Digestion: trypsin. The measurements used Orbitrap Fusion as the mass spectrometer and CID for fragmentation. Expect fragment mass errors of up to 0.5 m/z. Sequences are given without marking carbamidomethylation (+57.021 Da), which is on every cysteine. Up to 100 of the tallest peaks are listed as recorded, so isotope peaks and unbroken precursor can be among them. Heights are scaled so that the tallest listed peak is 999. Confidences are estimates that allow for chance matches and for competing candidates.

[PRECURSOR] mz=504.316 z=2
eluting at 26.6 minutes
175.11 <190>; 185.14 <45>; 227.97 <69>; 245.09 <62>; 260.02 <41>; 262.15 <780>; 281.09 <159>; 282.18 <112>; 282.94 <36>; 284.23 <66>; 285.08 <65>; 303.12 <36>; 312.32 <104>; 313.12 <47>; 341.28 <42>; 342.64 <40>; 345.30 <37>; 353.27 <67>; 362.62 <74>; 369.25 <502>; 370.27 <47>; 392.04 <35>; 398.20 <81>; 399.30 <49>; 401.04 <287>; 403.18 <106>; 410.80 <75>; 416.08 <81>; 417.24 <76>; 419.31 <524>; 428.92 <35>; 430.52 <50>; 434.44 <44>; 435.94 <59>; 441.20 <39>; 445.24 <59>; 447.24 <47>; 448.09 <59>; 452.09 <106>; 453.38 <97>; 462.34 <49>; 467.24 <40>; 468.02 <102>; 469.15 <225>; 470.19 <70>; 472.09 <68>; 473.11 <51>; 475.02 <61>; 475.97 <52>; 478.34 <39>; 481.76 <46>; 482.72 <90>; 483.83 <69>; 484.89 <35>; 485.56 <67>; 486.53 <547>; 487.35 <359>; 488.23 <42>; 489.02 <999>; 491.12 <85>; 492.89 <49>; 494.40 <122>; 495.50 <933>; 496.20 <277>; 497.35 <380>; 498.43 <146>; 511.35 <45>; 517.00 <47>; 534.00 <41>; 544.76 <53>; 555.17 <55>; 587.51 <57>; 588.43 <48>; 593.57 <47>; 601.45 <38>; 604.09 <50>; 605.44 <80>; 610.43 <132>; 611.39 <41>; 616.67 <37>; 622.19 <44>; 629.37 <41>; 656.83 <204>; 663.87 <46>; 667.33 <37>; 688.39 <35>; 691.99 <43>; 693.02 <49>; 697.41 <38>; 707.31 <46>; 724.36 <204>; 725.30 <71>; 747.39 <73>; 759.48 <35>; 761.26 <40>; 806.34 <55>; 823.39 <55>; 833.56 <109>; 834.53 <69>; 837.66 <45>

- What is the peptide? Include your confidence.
  GLLNLKGHR - 0.99

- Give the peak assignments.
  y1 175.11; y2 312.32; y3 369.25; y4 497.35; y5 610.43; y6 724.36; y7^2 419.31; b3 284.23; b4 398.20; b5 511.35; b8 833.56; b5-17 494.40; precursor-18^2 495.50; y4 13C 498.43; y5 13C 611.39; y6 13C 725.30; b8 13C 834.53

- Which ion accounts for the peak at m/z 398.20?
  Assignment for m/z 398.20: b4, i.e. the first 4 residues (GLLN), charge 1+.

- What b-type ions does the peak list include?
  b3, b4, b5 and b8.

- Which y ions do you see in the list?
  y1, y2, y3, y4, y5, y6 and y7.